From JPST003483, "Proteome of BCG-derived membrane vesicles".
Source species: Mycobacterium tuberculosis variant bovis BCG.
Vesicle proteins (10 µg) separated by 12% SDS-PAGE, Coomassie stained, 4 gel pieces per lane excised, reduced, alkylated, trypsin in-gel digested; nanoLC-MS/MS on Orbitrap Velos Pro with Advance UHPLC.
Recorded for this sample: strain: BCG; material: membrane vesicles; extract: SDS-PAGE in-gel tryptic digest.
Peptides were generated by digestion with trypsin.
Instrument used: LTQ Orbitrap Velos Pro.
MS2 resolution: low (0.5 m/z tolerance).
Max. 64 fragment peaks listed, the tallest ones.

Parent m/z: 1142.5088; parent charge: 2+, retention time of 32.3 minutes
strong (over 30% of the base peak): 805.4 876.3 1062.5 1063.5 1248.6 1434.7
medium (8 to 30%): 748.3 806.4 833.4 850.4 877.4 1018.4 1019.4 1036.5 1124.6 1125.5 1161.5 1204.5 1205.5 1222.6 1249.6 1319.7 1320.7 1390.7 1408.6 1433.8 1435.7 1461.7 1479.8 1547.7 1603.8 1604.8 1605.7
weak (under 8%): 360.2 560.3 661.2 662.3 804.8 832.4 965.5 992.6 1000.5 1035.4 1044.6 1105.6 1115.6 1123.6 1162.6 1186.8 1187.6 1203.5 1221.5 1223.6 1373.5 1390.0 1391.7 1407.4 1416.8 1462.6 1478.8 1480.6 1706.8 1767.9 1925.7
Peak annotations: 360.2 is y3, 560.3 is y5, 661.2 is y6, 748.3 is y7, 805.4 is y8, 876.3 is y9, 1062.5 is y10, 1161.5 is y11, 1248.6 is y12, 1319.7 is y13, 1434.7 is y14, 1547.7 is y15, 1604.8 is y16, 992.6 is y19++, 850.4 is b8, 965.5 is b9, 1036.5 is b10, 1123.6 is b11, 1222.6 is b12, 1408.6 is b13, 1479.8 is b14, 1044.6 is y10-H2O, 1416.8 is y14-H2O, 832.4 is b8-H2O, 833.4 is b8-NH3, 1018.4 is b10-H2O, 1105.6 is b11-H2O, 1204.5 is b12-H2O, 1390.7 is b13-H2O, 1461.7 is b14-H2O, 1706.8 is b17-H2O, 806.4 is y8 M+1, 877.4 is y9 M+1, 1063.5 is y10 M+1, 1162.6 is y11 M+1, 1223.6 is b12 M+1, 1249.6 is y12 M+1, 1320.7 is y13 M+1, 1435.7 is y14 M+1, 1480.6 is b14 M+1
Call: ANDTDYGLN[Deamidated]ASVWAGSTAEGQR
Conf.: secure, 99%
Other contenders: -
Calculated monoisotopic mass: 2283.0040 Da
Matched intensity: 80%
Protein match: Putative succinate-semialdehyde dehydrogenase [NADP(+)] 2 (gabD2, P9WNX7)
Protein positions: 407-428
Organism: Mycobacterium tuberculosis
Order taken from the database: A1-D3, T4-Y6, A18-E19, G20-R22